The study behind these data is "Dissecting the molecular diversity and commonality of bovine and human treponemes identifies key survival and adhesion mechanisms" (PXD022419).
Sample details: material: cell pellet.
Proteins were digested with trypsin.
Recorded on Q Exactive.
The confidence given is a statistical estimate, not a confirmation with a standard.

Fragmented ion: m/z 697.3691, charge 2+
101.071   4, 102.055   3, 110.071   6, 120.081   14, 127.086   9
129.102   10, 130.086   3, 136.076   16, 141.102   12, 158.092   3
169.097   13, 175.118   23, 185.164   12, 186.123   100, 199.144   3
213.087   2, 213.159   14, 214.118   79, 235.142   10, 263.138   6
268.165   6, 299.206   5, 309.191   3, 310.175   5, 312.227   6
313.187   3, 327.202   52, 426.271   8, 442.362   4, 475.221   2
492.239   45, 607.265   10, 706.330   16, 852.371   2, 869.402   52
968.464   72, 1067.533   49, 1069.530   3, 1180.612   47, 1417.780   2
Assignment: NVLVVYVDSTER
Confidence in the match: 99%
PTMs: none
Theoretical neutral mass: 1392.7249 Da
Error: -0.9 ppm
Bond coverage: 8 of 11
Protein: Beta-galactosidase (HMPREF9195_01651, A0AA87TEP4)
Fragment ions: 102.06: imm(E), 136.08: imm(Y), 158.09: y1-NH3, 175.12: y1, 185.16: int(VL-CO), 186.12: a2, 199.14: int(VV), 213.16: int(VL), 214.12: b2, 235.14: int(VY-CO), 263.14: int(VY), 299.21: a3, 309.19: b3-H2O, 310.18: b3-NH3, 312.23: int(VLV), 327.20: b3, 426.27: b4, 492.24: y4, 607.27: y5, 706.33: y6, 852.37: y7-NH3, 869.40: y7, 968.46: y8, 1067.53: y9, 1180.61: y10